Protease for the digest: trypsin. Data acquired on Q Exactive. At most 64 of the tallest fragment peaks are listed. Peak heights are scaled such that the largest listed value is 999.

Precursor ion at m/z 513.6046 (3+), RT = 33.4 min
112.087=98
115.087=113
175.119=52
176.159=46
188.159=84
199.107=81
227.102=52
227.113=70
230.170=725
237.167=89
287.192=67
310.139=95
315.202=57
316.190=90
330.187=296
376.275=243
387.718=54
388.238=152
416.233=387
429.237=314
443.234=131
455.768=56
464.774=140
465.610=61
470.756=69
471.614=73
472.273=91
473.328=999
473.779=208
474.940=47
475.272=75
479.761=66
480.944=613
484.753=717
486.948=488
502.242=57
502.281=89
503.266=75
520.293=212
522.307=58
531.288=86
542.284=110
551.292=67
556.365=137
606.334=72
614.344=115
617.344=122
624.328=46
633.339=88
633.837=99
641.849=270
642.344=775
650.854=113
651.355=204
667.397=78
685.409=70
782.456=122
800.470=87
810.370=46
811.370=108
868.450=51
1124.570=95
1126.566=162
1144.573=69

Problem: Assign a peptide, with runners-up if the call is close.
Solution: (+229.16)-GESRPET(+79.97)PK(+229.16) (confidence 99%)

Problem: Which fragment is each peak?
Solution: 376.28 y(1)+ | 473.33 y(2)+ | 237.17 y(2)++ | 287.19 b(1)+ | 416.23 b(2)+ | 503.27 b(3)+ | 330.19 b(4)++ | 443.23 b(6)++ | 556.37 y(3)-H3PO4+ | 685.41 y(4)-H3PO4+ | 782.46 y(5)-H3PO4+ | 642.34 b(4)-NH3+ | 484.75 b(7)-H3PO4++ | 388.24 a(2)+ | 475.27 a(3)+ | 480.94 p-H3PO4+++ | 199.11 int(PE-CO) | 227.10 int(PE) | 112.09 imm(R-NH3) | 230.17 tag ion

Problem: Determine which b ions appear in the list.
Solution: b1, b2, b3, b4 and b6.

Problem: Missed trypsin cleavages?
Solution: No, none.